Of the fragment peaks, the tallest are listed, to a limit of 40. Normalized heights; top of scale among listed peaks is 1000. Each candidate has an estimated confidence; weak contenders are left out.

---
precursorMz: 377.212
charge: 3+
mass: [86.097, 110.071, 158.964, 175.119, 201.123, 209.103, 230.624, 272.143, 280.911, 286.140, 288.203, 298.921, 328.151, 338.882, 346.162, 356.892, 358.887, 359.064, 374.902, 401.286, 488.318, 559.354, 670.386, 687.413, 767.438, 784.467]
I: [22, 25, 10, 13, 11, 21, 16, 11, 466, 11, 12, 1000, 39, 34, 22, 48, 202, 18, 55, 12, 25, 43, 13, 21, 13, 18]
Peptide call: AHHPQASIIR
Reliability: fairly high, 90%
Other possibilities: -
Mods: none; Chemical formula: C49H80N18O13; Theoretical neutral mass: 1128.6152 Da; Organism: Candidatus Nitrosocaldus; Measured neutral mass: 1128.614 Da; Peptide ends: one end was not made by the enzyme; Order not fixed by the main ion series: A1-H2
Fragment matches:
  559.354 y5
  328.151 b3-H2O
  488.318 y4
  110.071 Imm-H
  346.162 b3
  86.097 Imm-L/I
  687.413 y6
  209.103 b2
  784.467 y7
  767.438 y7-NH3
  175.119 y1
  670.386 y6-NH3
  288.203 y2
  401.286 y3
  286.140 b5++

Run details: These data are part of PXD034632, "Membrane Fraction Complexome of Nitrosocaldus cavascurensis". The sample was obtained from Candidatus Nitrosocaldus cavascurensis. Conditions of this sample: material: cell membrane fraction; medium: freshwater medium with 1 mM ammonium chloride and 1 mM pyruvate; setting: bioreactor batch culture at 68 °C, pH 7.0; extract: n-dodecyl-beta-D-maltoside solubilized membrane proteins, blue-native PAGE gel bands. Cleavage enzyme: trypsin. Instrument used: Q Exactive HF. Where isotope peaks gave a fragment's charge, it was converted to its singly charged m/z.